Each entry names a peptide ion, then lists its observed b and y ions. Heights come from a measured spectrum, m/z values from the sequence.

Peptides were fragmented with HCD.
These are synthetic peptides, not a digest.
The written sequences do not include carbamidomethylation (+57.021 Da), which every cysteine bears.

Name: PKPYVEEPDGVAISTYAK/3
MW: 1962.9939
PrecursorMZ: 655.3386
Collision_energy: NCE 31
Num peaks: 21
147.113 95 y1
218.150 135 y2
226.155 299 b2
381.213 123 y3
482.261 132 y4
486.271 24 b4
528.256 24 b9++
556.767 28 b10++
561.295 209 y11++
569.293 563 y5
585.340 71 b5
606.301 73 b11++
682.377 472 y6
714.382 85 b6
753.414 999 y7
843.425 258 b7
852.483 73 y8
909.504 223 y9
1024.531 151 y10
1112.526 245 b10
1121.584 179 y11

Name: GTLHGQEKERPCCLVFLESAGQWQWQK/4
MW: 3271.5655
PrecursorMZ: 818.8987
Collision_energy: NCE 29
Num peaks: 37
147.113 177 y1
159.076 43 b2
275.171 102 y2
388.198 24 y5++
409.219 66 b4
461.251 357 y3
480.738 37 y7++
518.570 26 b13+++
556.264 144 b14+++
589.309 268 y4
594.299 29 b6
638.310 167 b16+++
676.005 72 b17+++
719.019 56 b18+++
723.342 29 b7
748.030 51 b19+++
775.389 413 y5
777.351 68 b13++
790.716 43 b21+++
833.893 236 b14++
883.427 999 b15++
895.428 68 b23+++
903.447 132 y6
940.462 36 y15++
956.961 919 b16++
960.469 585 y7
980.480 40 b9
1013.503 390 b17++
1031.506 188 y8
1078.025 224 b18++
1118.538 265 y9
1121.541 110 b19++
1157.059 67 b20++
1185.570 77 b21++
1247.580 126 y10
1249.599 115 b22++
1342.639 37 b23++

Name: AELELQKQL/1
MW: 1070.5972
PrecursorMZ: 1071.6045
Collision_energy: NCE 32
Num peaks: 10
201.087 311 b2
260.160 190 y2
314.171 555 b3
388.255 798 y3
443.214 999 b4
516.314 318 y4
556.298 576 b5
629.398 141 y5
684.356 282 b6
940.510 682 b8

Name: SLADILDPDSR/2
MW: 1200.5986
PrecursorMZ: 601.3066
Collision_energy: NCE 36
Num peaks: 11
175.119 397 y1
201.123 733 b2
262.151 842 y2
272.160 44 b3
387.187 143 b4
474.231 999 y4
589.258 175 y5
702.342 302 y6
815.426 178 y7
930.453 284 y8
1001.490 166 y9

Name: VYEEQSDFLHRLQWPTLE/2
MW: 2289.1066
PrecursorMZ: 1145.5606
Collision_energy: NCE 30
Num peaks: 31
261.145 259 y2
263.139 296 b2
362.192 97 y3
392.182 228 b3
459.245 999 y4
521.224 115 b4
645.324 370 y5
649.283 57 b5
702.831 207 b11++
759.373 123 b12++
823.402 718 b13++
851.342 95 b7
885.452 54 y14++
916.442 355 b14++
964.968 82 b15++
1014.495 97 y16++
1015.492 95 b16++
1042.568 378 y8
1072.034 71 b17++
1179.627 403 y9
1248.553 105 b10
1292.711 228 y10
1404.654 128 b11
1439.779 230 y11
1517.738 113 b12
1554.806 107 y12
1641.838 222 y13
1645.797 346 b13
1769.897 61 y14
1831.876 263 b14
1898.940 53 y15

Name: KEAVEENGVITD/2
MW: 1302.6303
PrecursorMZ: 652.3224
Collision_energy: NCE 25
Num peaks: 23
134.045 31 y1
235.092 999 y2
258.145 19 b2
329.182 25 b3
348.177 208 y3
428.250 98 b4
429.204 57 b8++
447.245 5 y4
478.738 119 b9++
504.266 11 y5
535.280 101 b10++
557.293 44 b5
585.804 357 b11++
618.309 13 y6
686.336 33 b6
747.352 11 y7
800.378 28 b7
857.400 140 b8
876.395 23 y8
956.468 727 b9
975.463 5 y9
1069.552 743 b10
1170.600 6 b11

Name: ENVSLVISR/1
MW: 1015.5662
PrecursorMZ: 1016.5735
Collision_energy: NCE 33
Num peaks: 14
175.119 940 y1
244.093 223 b2
262.151 209 y2
343.161 266 b3
375.235 284 y3
430.193 437 b4
474.303 111 y4
543.277 636 b5
587.388 218 y5
642.346 868 b6
674.420 186 y6
755.430 154 b7
773.488 115 y7
887.531 999 y8

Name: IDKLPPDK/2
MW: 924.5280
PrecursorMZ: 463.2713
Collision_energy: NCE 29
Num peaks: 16
147.113 82 y1
228.626 4 y4++
229.118 87 b2
262.140 32 y2
349.216 153 y6++
357.213 119 b3
359.193 110 y3
390.219 10 b7++
406.729 157 y7++
456.245 999 y4
470.297 204 b4
567.350 20 b5
569.329 197 y5
697.424 135 y6
779.430 11 b7
812.451 285 y7

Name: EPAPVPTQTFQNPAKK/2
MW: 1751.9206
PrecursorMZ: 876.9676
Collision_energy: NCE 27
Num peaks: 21
147.113 17 y1
227.103 16 b2
275.208 16 y2
298.140 14 b3
395.193 19 b4
443.298 110 y4
494.261 95 b5
557.341 30 y5
630.341 569 y11++
728.401 358 y13++
763.920 127 y14++
812.446 87 y15++
832.468 20 y7
933.515 57 y8
1061.574 41 y9
1162.621 45 y10
1259.674 999 y11
1310.638 12 b12
1358.743 36 y12
1455.795 122 y13
1526.833 18 y14

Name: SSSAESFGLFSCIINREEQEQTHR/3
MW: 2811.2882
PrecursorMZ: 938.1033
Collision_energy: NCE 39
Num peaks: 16
175.071 135 b2
175.119 999 y1
312.178 140 y2
413.226 124 y3
541.284 131 y4
720.353 107 y11++
798.385 221 y6
856.910 107 y13++
900.426 150 y14++
927.428 152 y7
973.961 281 y15++
1030.503 155 y16++
1059.013 320 y17++
1132.547 189 y18++
1176.063 184 y19++
1240.585 188 y20++

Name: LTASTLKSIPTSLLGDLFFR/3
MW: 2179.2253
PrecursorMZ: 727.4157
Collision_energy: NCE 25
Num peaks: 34
175.119 33 y1
215.139 92 b2
322.187 41 y2
373.208 19 b4
434.240 44 y7++
469.256 98 y3
474.256 15 b5
490.782 32 y8++
506.806 14 b10++
534.298 18 y9++
557.329 29 b11++
582.340 93 y4
587.340 47 b6
600.845 117 b12++
633.348 190 y11++
657.387 92 b13++
697.367 127 y5
713.929 36 b14++
754.388 999 y6
797.454 30 y14++
799.954 31 b16++
802.467 48 b8
853.996 26 y15++
867.472 383 y7
915.551 218 b9
948.035 44 y17++
980.556 46 y8
983.554 158 y18++
1067.588 63 y9
1113.651 31 b11
1168.636 29 y10
1200.683 70 b12
1265.689 37 y11
1313.767 78 b13

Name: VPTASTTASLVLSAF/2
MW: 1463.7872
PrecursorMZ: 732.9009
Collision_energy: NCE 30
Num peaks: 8
166.086 975 y1
237.123 460 y2
324.155 181 y3
456.245 717 b5
729.378 112 b8
816.410 351 b9
929.494 999 b10
1028.562 859 b11

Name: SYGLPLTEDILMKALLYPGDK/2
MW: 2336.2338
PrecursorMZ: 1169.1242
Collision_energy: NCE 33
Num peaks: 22
147.113 35 y1
251.103 262 b2
262.140 77 y2
308.124 999 b3
319.161 103 y3
416.214 976 y4
421.208 65 b4
518.261 37 b5
579.277 296 y5
692.361 83 y6
805.445 58 y7
853.955 68 y15++
876.483 93 y8
959.024 257 y17++
1004.578 95 y9
1135.618 95 y10
1248.702 85 y11
1361.786 55 y12
1476.813 76 y13
1532.803 35 b14
1706.903 56 y15
1917.040 80 y17